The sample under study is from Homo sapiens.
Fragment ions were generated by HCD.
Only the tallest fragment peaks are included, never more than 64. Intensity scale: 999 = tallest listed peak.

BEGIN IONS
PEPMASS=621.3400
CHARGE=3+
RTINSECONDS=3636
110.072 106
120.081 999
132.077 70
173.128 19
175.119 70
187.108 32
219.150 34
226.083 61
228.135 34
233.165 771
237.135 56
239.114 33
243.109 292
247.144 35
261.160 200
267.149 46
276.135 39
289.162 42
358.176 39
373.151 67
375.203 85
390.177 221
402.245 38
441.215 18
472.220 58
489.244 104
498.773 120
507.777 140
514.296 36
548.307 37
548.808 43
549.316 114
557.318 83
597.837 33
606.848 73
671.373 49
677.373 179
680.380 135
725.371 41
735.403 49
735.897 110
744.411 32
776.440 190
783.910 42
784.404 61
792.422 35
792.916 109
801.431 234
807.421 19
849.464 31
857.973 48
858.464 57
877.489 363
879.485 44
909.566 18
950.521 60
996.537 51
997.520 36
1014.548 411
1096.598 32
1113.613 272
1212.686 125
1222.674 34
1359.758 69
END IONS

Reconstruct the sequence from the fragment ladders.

The precursor's neutral mass is 1860.998 Da, given m/z 621.3400 and charge 3+.

The y ladder begins at 19.018 (water plus a proton) and is read from the C-terminus:
y1 175.119: +156.101 = R
y2 289.162: +114.043 = N
y3 402.245: +113.083 = L/I
y4 549.316: +147.071 = F
y5 677.373: +128.057 = Q
y6 776.440: +99.067 = V
y7 877.489: +101.049 = T
y8 1014.548: +137.059 = H
y9 1113.613: +99.065 = V
y10 1212.686: +99.073 = V
y11 1359.758: +147.072 = F
End of the y ladder to MH+: 502.25 = a stretch of undetermined residues

b series read N-terminus first; origin at a proton (1.007):
b2 261.160: +260.153 = a gap that could be F + L/I
b3 375.203: +114.043 = N

From b 375.203, y 1359.758 and the neutral mass: 128.05 = Q

So far the sequence reads <260.153>NQFVVHTVQFLNR, with masses in place of the unread parts. Read L as L or I.

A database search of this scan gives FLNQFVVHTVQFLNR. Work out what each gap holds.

FL accounts for the 260.153 gap (calc. 260.152).
Peptide mass: 1861.000 Da (calculated).

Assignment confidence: 0.99
Annotation:
mz,ion
175.119,y1 +R
289.162,y2 +N
402.245,y3 +L
549.316,y4 +F
677.373,y5 +Q
776.440,y6 +V
877.489,y7 +T
1014.548,y8 +H
507.777,y8^2+
1113.613,y9 +V
557.318,y9^2+
1212.686,y10 +V
606.848,y10^2+
1359.758,y11 +F
680.380,y11^2+
744.411,y12^2+ +Q
801.431,y13^2+ +N
857.973,y14^2+ +L
261.160,b2 +FL
375.203,b3 +N
996.537,y8-H2O
997.520,y8-NH3
498.773,y8-H2O^2+
1096.598,y9-NH3
548.307,y9-H2O^2+
597.837,y10-H2O^2+
671.373,y11-H2O^2+
735.403,y12-H2O^2+
735.897,y12-NH3^2+
792.422,y13-H2O^2+
792.916,y13-NH3^2+
849.464,y14-NH3^2+
358.176,b3-NH3
233.165,a2
219.150,internal FV-CO
228.135,internal LN
237.135,internal VH
239.114,internal HT
243.109,internal NQ
247.144,internal FV
276.135,internal QF
390.177,internal NQF
489.244,internal NQFV
110.072,H immonium
120.081,F immonium
548.808,y9-H2O^2+ iso1